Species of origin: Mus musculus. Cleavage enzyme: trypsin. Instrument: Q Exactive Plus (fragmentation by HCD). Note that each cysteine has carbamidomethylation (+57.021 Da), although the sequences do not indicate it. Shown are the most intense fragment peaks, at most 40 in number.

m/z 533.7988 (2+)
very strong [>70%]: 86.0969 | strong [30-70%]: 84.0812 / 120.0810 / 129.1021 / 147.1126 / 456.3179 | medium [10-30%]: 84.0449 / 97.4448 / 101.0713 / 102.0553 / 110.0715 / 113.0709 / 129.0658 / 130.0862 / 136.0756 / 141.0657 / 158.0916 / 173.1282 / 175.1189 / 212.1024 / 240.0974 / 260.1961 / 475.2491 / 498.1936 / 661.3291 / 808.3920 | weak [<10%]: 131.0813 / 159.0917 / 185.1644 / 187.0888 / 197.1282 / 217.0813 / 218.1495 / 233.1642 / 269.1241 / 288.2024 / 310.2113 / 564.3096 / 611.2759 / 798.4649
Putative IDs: {"(+26.02)-GGQDNIPVLK": 0.85}
Mass error: +1.1 ppm; Explained intensity: 56%; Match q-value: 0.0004; Observed mass: 1065.583 Da; Order taken from the database: D4-N5, P7-V8
Peak annotations:
Imm-L/I	86.10
y1-H2O	129.10
y4	456.32
y1	147.11
Imm-K-NH3	84.08
b1	84.04
y1-NH3	130.09
a2	113.07
y2	260.20
b2	141.07
Imm-Q	101.07
b5	498.19
b3	269.12
internal PV	197.13
y7	798.46
internal IPV	310.21
b6	611.28